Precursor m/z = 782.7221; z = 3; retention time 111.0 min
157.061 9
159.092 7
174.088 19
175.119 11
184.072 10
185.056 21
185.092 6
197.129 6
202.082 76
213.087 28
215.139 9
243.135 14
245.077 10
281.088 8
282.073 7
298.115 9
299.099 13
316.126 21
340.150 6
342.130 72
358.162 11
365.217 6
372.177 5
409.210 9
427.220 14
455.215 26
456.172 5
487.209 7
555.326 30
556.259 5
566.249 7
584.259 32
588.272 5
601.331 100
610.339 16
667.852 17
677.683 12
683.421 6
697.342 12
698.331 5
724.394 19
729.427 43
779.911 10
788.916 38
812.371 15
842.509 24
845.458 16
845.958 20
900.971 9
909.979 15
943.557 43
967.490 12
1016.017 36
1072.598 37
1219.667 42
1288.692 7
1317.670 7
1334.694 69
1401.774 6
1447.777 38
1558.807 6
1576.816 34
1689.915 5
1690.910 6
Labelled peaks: 175.119 y1, 601.331 y5, 729.427 y6, 365.217 y6²⁺, 842.509 y7, 943.557 y8, 1072.598 y9, 1219.667 y10, 610.339 y10²⁺, 1334.694 y11, 667.852 y11²⁺, 1447.777 y12, 724.394 y12²⁺, 1576.816 y13, 788.916 y13²⁺, 1689.915 y14, 845.458 y14²⁺, 909.979 y15²⁺, 967.490 y16²⁺, 1016.017 y17²⁺, 677.683 y17³⁺, 202.082 b2, 316.126 b3, 1317.670 y11-NH3, 1558.807 y13-H2O, 779.911 y13-H2O²⁺, 900.971 y15-H2O²⁺, 184.072 b2-H2O, 185.056 b2-NH3, 298.115 b3-H2O, 299.099 b3-NH3, 174.088 a2, 185.092 PD-CO internal, 197.129 TL-H2O internal, 213.087 PD internal, 215.139 TL internal, 243.135 EI internal, 245.077 DE internal, 340.150 DEI-H2O internal, 342.130 PDE internal, 358.162 DEI internal, 372.177 EIE internal, 427.220 PS[+27.9949]TL internal, 455.215 PDEI internal, 456.172 NPDE internal, 584.259 PDEIE internal, 697.342 PDEIEI internal, 845.958 y14²⁺+i, 1690.910 y14+i
Ranking:
* NSNPDEIEIDFETLKPS[+27.9949]TLR 0.55
* NSNPDEIEIDFETLKPST[+27.9949]LR 0.35
* something unlisted 0.10
These differ only in where the modification sits.

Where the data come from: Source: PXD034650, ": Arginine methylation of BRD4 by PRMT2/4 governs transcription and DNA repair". Source organism: Homo sapiens. Sample conditions: strain: HEK293T; material: Myc-BRD4 immunoprecipitate gel band; genotype: overexpression of Myc-BRD4. Proteins were digested with trypsin. Measured on Orbitrap Fusion Lumos (HCD).